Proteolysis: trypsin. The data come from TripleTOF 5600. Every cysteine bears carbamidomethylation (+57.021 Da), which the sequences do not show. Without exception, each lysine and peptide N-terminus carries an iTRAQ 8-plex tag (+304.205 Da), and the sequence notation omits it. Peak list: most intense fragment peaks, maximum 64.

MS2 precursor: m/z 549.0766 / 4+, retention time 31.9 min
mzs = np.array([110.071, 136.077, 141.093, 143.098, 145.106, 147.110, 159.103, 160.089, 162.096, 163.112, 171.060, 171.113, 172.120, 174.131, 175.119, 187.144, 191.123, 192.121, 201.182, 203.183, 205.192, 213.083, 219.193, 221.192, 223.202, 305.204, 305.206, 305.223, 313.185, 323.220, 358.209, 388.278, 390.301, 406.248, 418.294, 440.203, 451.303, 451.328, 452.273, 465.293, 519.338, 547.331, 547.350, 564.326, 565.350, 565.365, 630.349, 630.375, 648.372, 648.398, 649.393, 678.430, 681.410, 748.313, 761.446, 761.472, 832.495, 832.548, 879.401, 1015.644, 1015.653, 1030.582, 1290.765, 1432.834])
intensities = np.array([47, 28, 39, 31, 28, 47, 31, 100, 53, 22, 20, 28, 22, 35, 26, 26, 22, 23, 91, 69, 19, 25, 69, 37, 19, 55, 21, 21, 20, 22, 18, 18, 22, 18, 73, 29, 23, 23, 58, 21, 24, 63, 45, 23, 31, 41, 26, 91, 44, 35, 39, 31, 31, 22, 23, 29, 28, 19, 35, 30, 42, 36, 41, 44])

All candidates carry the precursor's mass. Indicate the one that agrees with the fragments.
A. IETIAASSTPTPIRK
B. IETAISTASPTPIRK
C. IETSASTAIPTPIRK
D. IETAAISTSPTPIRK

Final answer: A, IETIAASSTPTPIRK.

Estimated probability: 99%
Peaks accounted for: 390.301 = a1 | 418.294 = b1 | 519.338 = a2 | 547.331 = b2 | 630.375 = b3-H2O | 648.398 = b3 | 681.410 = y10^2 | 761.472 = b4 | 832.495 = b5 | 1015.653 = y6 | 1290.765 = y9 | 1432.834 = y11